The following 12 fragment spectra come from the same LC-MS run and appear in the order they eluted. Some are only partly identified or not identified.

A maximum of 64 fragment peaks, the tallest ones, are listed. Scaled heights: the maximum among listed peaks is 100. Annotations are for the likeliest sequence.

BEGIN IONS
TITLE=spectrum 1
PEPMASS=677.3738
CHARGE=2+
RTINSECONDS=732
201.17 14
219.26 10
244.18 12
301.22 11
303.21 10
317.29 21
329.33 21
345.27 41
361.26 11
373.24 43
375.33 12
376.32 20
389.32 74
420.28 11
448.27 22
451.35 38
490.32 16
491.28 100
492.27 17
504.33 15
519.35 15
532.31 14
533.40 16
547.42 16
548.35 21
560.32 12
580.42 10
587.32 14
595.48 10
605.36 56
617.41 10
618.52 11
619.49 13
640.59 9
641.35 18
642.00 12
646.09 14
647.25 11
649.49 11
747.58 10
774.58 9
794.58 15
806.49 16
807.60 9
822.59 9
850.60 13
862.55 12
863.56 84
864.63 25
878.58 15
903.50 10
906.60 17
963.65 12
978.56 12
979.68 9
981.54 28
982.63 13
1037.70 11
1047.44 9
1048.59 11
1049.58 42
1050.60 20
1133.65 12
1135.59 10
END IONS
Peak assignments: 491.28 (b2) | 863.56 (y5) | 451.35 (y1) | 864.63 (y5 13C) | 548.35 (b3) | 376.32 (b1) | 492.27 (b2 13C) | 806.49 (y4) | 978.56 (y6) | 617.41 (a4) | 903.50 (b6) | 580.42 (y2) | 807.60 (y4 13C) | 979.68 (y6 13C)
Ranking: {"[+304.2054]-ADGPEEK[+304.2054]": "70%"}

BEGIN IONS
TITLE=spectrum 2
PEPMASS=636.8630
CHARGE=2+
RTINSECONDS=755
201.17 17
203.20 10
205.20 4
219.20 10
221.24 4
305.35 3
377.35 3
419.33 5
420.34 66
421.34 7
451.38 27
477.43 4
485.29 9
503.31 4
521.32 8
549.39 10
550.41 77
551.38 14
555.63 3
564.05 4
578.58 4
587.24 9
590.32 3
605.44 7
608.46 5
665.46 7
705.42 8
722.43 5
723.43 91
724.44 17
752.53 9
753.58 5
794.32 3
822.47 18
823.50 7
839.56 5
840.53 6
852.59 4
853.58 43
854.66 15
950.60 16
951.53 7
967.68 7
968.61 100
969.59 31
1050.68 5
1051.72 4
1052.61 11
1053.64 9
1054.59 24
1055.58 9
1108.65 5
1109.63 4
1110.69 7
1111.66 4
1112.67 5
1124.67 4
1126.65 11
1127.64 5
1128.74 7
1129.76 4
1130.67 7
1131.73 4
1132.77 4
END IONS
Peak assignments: 451.38 (y1) | 822.47 (b8) | 705.42 (y4-NH3) | 521.32 (y2-NH3) | 722.43 (y4)
Ranking: {"[+42.0106]-AAHQTLASK[+304.2054]": "40%"}

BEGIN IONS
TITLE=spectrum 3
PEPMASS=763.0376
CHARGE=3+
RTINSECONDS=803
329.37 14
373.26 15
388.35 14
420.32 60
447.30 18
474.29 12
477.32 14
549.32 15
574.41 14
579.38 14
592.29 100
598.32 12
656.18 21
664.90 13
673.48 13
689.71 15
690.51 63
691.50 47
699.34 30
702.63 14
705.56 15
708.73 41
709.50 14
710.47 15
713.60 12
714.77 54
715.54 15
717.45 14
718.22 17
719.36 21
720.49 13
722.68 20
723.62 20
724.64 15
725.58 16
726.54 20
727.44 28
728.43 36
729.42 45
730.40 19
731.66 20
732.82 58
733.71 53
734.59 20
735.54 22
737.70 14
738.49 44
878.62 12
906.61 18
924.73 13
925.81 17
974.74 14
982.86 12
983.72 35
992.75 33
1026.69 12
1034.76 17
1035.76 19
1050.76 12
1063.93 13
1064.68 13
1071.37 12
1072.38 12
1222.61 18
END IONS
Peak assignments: none
Ranking: not identified

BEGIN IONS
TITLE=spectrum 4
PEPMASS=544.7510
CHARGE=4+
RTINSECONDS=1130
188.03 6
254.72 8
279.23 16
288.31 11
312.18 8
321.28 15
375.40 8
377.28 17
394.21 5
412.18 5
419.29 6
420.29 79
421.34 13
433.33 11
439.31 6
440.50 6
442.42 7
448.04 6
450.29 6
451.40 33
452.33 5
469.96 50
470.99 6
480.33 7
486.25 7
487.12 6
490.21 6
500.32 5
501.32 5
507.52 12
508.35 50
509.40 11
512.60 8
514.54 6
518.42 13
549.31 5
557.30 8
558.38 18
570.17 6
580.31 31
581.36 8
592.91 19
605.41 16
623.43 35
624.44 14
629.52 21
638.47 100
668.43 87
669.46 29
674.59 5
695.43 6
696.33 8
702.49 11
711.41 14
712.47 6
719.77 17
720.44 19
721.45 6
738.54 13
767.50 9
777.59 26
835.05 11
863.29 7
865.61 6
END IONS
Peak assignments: 638.47 (b8²⁺) | 508.35 (y2) | 623.43 (y3) | 451.40 (y1) | 580.31 (b2) | 777.59 (b10²⁺) | 629.52 (b8-H2O²⁺) | 558.38 (b7²⁺) | 719.77 (b9²⁺) | 605.41 (y3-H2O) | 624.44 (y3 13C) | 738.54 (y4) | 433.33 (y1-H2O) | 835.05 (b11²⁺) | 509.40 (y2 13C) | 581.36 (b2 13C) | 254.72 (y2²⁺) | 549.31 (b7-H2O²⁺) | 452.33 (y1 13C)
Ranking: {"[+304.2054]-C[+57.0215]DPHEATC[+57.0215]YDDGK[+304.2054]": "99%"}

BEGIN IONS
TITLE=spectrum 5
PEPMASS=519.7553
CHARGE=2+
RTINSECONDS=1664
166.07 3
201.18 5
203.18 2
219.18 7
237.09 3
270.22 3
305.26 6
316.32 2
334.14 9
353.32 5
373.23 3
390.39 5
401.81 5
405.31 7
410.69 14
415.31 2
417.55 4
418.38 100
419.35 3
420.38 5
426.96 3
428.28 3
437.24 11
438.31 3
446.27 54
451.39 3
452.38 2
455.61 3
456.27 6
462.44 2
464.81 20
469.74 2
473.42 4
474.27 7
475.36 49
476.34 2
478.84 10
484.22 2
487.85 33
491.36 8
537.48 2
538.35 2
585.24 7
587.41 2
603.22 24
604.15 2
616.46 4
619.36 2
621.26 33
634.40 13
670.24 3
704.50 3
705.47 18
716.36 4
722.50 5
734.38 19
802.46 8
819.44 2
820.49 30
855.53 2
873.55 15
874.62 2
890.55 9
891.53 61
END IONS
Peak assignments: none
Ranking: no confident match

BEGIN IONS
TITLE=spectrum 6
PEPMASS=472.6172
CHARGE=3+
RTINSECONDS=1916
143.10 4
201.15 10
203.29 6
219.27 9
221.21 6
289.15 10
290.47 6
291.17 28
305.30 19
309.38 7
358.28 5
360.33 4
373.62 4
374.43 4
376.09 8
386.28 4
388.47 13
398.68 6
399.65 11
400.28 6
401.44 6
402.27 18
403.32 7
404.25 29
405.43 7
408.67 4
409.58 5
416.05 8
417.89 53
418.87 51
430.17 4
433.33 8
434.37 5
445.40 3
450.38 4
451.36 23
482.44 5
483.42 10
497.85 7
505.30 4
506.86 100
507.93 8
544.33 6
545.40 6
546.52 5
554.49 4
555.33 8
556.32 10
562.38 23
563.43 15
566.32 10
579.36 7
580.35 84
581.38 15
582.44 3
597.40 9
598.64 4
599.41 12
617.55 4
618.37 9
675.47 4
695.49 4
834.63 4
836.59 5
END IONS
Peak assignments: 580.35 (y2) | 417.89 (y5²⁺) | 291.17 (b2²⁺ or y2²⁺) | 562.38 (y2-H2O) | 451.36 (y1) | 836.59 (b5)
Ranking: {"[+304.2054]-FEIAAEK[+304.2054]": "35%"}

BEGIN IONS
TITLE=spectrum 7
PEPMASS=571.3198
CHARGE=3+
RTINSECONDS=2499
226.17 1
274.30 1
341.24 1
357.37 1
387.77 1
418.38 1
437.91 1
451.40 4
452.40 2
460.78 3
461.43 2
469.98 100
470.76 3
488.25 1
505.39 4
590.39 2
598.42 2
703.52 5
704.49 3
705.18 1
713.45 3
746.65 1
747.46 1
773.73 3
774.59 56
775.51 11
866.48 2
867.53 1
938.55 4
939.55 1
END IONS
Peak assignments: 469.98 (y5²⁺) | 774.59 (b5) | 775.51 (b5 13C) | 703.52 (b4) | 451.40 (y1) | 938.55 (y5) | 505.39 (y6²⁺) | 460.78 (y5-H2O²⁺) | 713.45 (y3) | 704.49 (b4 13C) | 590.39 (b3) | 939.55 (y5 13C) | 418.38 (b1)
Ranking: {"[+304.2054]-IGDLAPQDM[+15.9949]K[+304.2054]": "99%"}

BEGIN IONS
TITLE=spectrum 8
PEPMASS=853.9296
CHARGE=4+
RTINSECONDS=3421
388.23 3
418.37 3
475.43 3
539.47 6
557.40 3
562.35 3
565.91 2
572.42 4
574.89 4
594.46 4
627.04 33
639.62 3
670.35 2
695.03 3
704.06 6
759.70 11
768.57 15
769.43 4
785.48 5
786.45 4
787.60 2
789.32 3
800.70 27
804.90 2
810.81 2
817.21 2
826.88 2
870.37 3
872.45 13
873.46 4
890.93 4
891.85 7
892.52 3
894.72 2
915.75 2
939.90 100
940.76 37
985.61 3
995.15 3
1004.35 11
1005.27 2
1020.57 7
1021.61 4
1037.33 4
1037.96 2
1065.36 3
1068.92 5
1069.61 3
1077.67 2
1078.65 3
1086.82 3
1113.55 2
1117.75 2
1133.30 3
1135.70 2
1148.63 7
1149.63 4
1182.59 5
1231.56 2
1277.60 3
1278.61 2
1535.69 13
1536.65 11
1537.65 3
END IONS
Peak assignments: 939.90 (y17²⁺) | 627.04 (y17³⁺) | 768.57 (b15²⁺) | 1535.69 (b15) | 1536.65 (b15 13C) | 1004.35 (y18²⁺) | 1020.57 (b10) | 1148.63 (b12) | 1149.63 (b12 13C) | 1021.61 (b10 13C) | 1277.60 (b13) | 892.52 (b9) | 1133.30 (y20²⁺) | 1078.65 (y9) | 1077.67 (b11) | 1278.61 (b13 13C)
Ranking: {"[+304.2054]-GGGSGGGGTQGAEEEPPPPLQAVLVADSFDRR": "90%"}

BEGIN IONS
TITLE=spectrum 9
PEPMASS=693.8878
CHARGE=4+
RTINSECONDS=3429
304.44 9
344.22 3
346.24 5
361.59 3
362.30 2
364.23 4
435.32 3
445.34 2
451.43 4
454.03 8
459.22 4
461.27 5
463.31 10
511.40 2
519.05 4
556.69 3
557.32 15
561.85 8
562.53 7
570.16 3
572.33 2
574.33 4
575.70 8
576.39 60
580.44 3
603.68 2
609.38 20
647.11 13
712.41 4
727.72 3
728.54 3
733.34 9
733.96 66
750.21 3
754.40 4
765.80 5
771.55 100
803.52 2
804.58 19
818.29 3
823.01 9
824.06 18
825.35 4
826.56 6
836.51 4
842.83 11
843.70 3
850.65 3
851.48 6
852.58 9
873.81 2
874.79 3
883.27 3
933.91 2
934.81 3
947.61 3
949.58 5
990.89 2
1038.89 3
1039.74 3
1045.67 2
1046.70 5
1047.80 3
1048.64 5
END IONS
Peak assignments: none
Ranking: no reliable match

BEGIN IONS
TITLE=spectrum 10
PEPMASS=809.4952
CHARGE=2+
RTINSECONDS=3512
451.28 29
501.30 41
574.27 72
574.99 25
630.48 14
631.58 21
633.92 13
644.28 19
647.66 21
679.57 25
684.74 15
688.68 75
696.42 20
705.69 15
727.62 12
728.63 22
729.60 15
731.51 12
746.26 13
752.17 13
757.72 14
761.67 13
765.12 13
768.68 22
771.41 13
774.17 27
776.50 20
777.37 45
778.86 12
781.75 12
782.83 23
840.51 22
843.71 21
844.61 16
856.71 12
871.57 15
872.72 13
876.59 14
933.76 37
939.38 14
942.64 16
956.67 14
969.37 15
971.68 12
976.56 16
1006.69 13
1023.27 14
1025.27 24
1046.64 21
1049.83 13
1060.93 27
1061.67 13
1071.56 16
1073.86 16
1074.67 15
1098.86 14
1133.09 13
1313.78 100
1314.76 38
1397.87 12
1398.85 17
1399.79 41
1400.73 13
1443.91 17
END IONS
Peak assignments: none
Ranking: no reliable match

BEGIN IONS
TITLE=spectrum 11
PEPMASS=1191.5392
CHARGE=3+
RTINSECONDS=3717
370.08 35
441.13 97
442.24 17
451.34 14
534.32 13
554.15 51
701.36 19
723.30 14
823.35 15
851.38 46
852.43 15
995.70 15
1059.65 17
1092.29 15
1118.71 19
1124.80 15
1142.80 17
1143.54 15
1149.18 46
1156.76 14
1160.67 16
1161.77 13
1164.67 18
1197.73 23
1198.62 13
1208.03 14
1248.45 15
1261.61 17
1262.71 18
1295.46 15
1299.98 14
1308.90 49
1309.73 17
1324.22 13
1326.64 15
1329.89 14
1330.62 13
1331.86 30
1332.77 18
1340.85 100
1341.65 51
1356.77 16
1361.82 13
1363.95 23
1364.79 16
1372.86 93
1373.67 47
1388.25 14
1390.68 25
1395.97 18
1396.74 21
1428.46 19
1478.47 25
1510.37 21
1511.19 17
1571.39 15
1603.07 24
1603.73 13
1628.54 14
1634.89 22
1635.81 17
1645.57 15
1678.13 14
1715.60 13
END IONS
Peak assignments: none
Ranking: none found

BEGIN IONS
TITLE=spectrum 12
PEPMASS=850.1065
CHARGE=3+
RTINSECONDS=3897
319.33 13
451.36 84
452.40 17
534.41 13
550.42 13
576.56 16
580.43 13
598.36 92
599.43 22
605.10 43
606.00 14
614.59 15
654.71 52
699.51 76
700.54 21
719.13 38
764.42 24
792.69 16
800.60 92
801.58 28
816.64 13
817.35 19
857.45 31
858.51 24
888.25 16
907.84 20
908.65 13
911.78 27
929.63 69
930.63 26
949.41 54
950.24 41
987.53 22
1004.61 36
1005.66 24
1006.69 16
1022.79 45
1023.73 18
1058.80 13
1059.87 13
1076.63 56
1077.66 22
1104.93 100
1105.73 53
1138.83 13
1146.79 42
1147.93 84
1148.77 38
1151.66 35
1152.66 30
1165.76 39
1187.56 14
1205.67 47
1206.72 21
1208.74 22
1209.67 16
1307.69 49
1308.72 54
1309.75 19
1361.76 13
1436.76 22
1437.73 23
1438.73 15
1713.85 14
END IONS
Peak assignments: none
Ranking: unknown

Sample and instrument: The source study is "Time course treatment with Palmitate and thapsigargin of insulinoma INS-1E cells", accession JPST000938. The sample is from Rattus rattus. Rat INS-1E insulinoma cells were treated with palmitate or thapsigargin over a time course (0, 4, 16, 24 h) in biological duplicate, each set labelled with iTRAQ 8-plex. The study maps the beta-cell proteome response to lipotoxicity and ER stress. The sample: material: INS-1E insulinoma cells; strain: INS-1E. Proteins were cut into peptides with trypsin. Spectra were acquired by CID fragmentation; the instrument was LTQ Orbitrap Velos. Fragment m/z values are accurate only to about 0.5.